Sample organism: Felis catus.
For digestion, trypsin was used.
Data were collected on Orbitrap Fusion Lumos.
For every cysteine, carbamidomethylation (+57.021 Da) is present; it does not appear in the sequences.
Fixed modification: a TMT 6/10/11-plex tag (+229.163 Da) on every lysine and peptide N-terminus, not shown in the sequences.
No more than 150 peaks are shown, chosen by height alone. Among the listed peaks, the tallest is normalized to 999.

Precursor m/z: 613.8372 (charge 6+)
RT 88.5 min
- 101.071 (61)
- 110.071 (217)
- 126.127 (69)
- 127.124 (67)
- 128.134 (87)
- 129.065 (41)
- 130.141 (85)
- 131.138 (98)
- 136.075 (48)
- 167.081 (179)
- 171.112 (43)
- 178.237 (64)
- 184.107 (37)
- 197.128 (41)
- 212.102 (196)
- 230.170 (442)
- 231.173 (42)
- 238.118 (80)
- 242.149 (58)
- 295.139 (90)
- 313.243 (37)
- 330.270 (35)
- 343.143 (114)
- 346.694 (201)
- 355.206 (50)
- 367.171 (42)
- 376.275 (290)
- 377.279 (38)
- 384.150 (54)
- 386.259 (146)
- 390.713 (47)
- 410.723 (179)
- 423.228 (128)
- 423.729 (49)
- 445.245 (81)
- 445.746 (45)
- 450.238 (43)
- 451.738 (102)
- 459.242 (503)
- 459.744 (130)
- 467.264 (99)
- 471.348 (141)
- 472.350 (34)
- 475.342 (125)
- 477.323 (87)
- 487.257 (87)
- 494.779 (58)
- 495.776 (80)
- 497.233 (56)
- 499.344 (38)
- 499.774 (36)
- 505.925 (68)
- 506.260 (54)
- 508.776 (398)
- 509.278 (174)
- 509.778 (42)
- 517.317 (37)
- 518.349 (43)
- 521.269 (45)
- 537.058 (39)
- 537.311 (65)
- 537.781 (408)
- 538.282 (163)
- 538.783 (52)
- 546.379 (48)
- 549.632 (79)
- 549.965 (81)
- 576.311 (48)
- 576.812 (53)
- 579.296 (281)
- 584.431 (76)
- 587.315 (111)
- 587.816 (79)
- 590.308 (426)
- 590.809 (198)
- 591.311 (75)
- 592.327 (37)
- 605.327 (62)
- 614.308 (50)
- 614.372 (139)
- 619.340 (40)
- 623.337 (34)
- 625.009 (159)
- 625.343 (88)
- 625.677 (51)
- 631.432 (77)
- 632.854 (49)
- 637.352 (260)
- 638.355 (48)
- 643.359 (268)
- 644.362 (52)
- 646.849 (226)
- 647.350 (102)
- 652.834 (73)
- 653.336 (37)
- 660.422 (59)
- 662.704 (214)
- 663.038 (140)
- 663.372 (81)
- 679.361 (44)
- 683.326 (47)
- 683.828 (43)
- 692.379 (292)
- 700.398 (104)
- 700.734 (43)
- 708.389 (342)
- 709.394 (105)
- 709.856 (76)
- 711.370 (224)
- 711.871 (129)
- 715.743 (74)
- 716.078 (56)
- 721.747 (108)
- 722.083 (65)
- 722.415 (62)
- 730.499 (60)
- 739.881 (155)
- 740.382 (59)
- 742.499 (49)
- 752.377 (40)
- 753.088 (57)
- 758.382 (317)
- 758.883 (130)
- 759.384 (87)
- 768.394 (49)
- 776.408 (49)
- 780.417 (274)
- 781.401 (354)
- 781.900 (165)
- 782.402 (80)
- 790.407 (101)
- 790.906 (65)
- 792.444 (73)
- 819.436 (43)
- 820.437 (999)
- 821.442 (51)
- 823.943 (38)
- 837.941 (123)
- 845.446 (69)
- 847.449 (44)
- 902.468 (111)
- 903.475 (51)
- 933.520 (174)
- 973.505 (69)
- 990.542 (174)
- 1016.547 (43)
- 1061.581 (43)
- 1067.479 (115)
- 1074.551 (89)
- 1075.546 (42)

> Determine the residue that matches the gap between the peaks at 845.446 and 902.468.
Gap: 57.022 | Match: glycine (G) | Residue mass: 57.021

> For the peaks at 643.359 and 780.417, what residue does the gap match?
The match is histidine (H): gap 137.058, residue mass 137.059.

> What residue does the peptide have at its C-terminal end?
Residue: lysine (K).

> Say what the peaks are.
101.071: AG-CO internal | 110.071: H immonium | 126.127: reporter ion | 127.124: reporter ion | 128.134: reporter ion | 129.065: AG internal | 130.141: reporter ion | 131.138: reporter ion | 136.075: Y immonium | 184.107: PN-CO internal | 212.102: PN internal | 230.170: tag ion | 231.173: tag ion isotope | 343.143: PNM internal | 367.171: TAGH internal | 376.275: y1 | 377.279: y1 isotope | 390.713: b5++ | 423.228: y5++ | 423.729: y5++ isotope | 450.238: b6-H2O++ | 451.738: y6++ | 459.242: b6++ | 459.744: b6++ isotope | 471.348: LK internal | 472.350: LK internal isotope | 477.323: y2 | 487.257: y7++ | 499.774: b7-H2O++ | 505.925: y12+++ | 506.260: y12+++ isotope | 508.776: b7++ | 509.278: b7++ isotope | 509.778: b7++ 2nd isotope | 537.781: y8++ | 538.282: y8++ isotope | 538.783: y8++ 2nd isotope | 584.431: LLK internal | 587.315: y9++ | 587.816: y9++ isotope | 590.308: b8++ | 590.809: b8++ isotope | 591.311: b8++ 2nd isotope | 619.340: y3-H2O | 625.009: y13+++ | 625.343: y13+++ isotope | 625.677: y13+++ 2nd isotope | 637.352: y3 | 638.355: y3 isotope | 643.359: b4 | 644.362: b4 isotope | 646.849: b9++ | 647.350: b9++ isotope | 652.834: y10++ | 653.336: y10++ isotope | 662.704: y14+++ | 663.038: y14+++ isotope | 663.372: y14+++ 2nd isotope | 700.398: y15+++ | 700.734: y15+++ isotope | 708.389: y4 | 709.394: y4 isotope | 709.856: y11++ | 711.370: b10++ | 711.871: b10++ isotope | 721.747: b15+++ | 722.083: b15+++ isotope | 722.415: b15+++ 2nd isotope | 739.881: b11++ | 740.382: b11++ isotope | 753.088: y17+++ | 758.382: y12++ | 758.883: y12++ isotope | 759.384: y12++ 2nd isotope | 780.417: b5 | 781.401: b12-H2O++ | 781.900: b12-H2O++ isotope | 782.402: b12-H2O++ 2nd isotope | 790.407: b12++ | 790.906: b12++ isotope | 837.941: b13-H2O++ | 845.446: y5 | 902.468: y6 | 903.475: y6 isotope | 973.505: y7 | 1016.547: b7 | 1074.551: y8 | 1075.546: y8 isotope

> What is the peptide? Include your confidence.
ALNDHHVYLEGTLLKPNMVTAGHACTK
ID confidence: 99%

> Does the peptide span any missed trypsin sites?
There are none.

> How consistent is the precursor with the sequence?
Expected m/z 613.8371; deviation +0.1 ppm.